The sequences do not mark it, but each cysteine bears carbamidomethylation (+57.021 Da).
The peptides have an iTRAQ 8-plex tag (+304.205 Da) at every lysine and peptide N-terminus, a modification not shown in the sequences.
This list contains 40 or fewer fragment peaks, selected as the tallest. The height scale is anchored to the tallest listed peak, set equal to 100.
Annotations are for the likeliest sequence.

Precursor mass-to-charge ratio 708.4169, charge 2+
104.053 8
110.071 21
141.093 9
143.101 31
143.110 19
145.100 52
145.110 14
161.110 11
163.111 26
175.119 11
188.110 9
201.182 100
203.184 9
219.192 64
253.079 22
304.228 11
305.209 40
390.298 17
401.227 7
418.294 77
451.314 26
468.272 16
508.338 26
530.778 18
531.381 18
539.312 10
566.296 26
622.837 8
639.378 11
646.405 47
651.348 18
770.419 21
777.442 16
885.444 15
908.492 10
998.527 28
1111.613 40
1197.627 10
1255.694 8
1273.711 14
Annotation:
  451.31 y1
  508.34 y2
  639.38 y3
  770.42 y4
  885.44 y5
  998.53 y6
  418.29 b1
  531.38 b2
  646.41 b3
  777.44 b4
  908.49 b5
  390.30 a1
  104.05 imm M
  305.21 whole tag
Best hit: ILDMMGK
Match probability: 0.99
Elemental formula: C48[13C]14H110N14[15N]2O16S2
Mass error: +3.9 ppm
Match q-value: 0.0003
Residues whose order the peaks leave open: none

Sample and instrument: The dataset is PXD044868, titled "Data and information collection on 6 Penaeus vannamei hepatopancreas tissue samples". The sample comes from Penaeus vannamei. Sample details: material: hepatopancreas; treatment: white spot syndrome virus infection; time: 12 h post infection. The proteins were cleaved with trypsin. Tandem mass spectra were obtained on Q Exactive HF.